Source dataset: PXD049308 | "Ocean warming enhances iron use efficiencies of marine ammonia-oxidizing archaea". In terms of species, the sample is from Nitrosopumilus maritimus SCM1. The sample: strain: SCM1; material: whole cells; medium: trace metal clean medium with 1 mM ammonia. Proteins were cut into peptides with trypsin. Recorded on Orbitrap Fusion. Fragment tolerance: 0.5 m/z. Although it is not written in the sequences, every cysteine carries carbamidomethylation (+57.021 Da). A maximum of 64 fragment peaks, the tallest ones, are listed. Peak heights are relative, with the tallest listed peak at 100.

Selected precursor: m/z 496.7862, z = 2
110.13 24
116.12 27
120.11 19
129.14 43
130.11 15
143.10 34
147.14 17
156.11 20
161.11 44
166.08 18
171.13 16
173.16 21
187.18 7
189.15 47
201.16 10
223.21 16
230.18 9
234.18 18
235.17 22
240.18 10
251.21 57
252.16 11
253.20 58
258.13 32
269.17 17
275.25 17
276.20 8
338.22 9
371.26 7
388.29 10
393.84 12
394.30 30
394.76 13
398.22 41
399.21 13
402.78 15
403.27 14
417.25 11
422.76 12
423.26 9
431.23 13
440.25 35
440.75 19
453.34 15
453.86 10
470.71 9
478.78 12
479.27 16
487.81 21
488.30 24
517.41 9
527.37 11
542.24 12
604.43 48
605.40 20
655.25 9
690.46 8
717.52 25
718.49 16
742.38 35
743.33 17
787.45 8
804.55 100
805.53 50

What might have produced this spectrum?
STSLSEIKK
Match confidence: high, 99%

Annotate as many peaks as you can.
y1-H2O: 129.14
y1: 147.14
a2: 161.11
b2-H2O: 171.13
b2: 189.15
b3-H2O: 258.13
y2: 275.25
b3: 276.20
b4-H2O: 371.26
y3: 388.29
y7 2+: 402.78
y8 2+: 453.34
parent-H2O 2+: 487.81
y4: 517.41
y5: 604.43
y6: 717.52
y7-NH3: 787.45
y7: 804.55
y7 13C: 805.53

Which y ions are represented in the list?
y1, y2, y3, y4, y5, y6, y7 and y8.

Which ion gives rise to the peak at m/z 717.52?
Ion y6 is the peak at m/z 717.52: the last 6 residues (LSEIKK), charge 1+.

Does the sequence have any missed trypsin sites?
Number missed: 1, directly after K8.

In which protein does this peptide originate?
PfkB domain protein (Nmar_1745, A9A2W4), residues 247 to 255.